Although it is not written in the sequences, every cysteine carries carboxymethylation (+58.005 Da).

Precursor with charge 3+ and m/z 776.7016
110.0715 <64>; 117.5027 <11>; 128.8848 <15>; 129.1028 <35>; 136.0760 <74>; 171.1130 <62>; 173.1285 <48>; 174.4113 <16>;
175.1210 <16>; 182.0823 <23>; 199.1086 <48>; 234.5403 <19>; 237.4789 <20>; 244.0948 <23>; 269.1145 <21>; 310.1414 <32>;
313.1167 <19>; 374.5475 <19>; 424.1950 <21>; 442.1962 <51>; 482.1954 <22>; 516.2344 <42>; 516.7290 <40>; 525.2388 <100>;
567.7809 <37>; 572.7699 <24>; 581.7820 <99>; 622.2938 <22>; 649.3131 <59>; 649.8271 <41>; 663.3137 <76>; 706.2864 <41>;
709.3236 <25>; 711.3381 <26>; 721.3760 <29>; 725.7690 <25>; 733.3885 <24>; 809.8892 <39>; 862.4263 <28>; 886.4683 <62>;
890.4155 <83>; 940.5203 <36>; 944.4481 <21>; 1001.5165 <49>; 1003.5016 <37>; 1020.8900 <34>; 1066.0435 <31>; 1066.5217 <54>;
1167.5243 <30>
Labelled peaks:
y1 +Y	182.0823
y2 +S	269.1145
y6	706.2864
y8 +LA	890.4155
y9 +I	1003.5016
b2 +PT	199.1086
b4 +EN	442.1962
b7 +PTA	711.3381
b10²⁺ +HSN	525.2388
b11²⁺ +L	581.7820
b12²⁺ +Y	663.3137
b3-H2O	310.1414
b6-H2O	622.2938
b10-H2O²⁺	516.2344
b10-NH3²⁺	516.7290
b11-H2O²⁺	572.7699
a2	171.1130
EN internal	244.0948
immonium H	110.0715
immonium Y	136.0760
Proposed sequence: PTENPTAHSNLYILAGHENSY
Conf.: very high, 99%
Modifications: none | Calculated monoisotopic mass: 2327.0818 Da | Intensity explained: 53% | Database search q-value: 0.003 | Taxon: Homo sapiens | Order not fixed by the main ion series: P1-T2, E3-N4, P5-A7, H8-N10, L14-A15, G16-N19

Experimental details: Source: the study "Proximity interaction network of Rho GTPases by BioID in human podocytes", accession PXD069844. The sample was taken from Homo sapiens. Sample conditions: material: immortalized podocytes, streptavidin pulldown; treatment: BioID bait Rac1; genotype: wild type. Protein digestion was performed with trypsin. Tandem mass spectra were obtained on Orbitrap Fusion.